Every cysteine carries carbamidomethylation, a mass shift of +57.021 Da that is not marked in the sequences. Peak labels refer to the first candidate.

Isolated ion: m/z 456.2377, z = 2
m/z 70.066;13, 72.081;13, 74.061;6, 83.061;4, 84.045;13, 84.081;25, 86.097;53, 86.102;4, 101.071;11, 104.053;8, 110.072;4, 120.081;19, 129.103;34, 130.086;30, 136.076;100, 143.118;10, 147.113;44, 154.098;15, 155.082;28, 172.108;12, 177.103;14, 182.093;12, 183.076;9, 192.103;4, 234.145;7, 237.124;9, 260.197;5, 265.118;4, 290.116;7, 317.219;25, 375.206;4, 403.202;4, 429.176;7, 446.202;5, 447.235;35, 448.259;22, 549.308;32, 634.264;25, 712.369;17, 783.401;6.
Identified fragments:
74.061  imm(T)
84.045  imm(Q-NH3)
84.081  imm(K-NH3)
86.097  imm(L/I)
101.071  a_1
104.053  imm(M)
129.103  y_1-H2O
130.086  y_1-NH3
136.076  imm(Y)
147.113  y_1
172.108  a_2
182.093  b_2-H2O
183.076  b_2-NH3
237.124  int(YT-CO)
260.197  y_2
265.118  int(YT)
290.116  int(TMG)
317.219  y_3
403.202  int(TMGI)
446.202  b_4-H2O
447.235  p-H2O++
448.259  y_4
549.308  y_5
634.264  b_6-H2O
712.369  y_6
783.401  y_7
Plausible peptides:
#1 QAYTMGIK: firm, 99%
Molecular formula: C40H66N10O12S
Error: +2.9 ppm
Backbone bonds with an ion: 7 of 7
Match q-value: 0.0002
Source protein: Glucosamine-6-phosphate deaminase (nagB, B0MGE9)
Species: Anaerostipes caccae
Residues whose order the peaks leave open: none

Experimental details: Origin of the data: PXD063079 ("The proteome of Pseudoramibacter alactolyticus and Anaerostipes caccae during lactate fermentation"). The study's record names Anaerostipes caccae and Pseudoramibacter alactolyticus. Sample details: material: cells; time: mid-exponential phase. Digestion: trypsin. The instrument was Q Exactive, and the fragmentation method was HCD.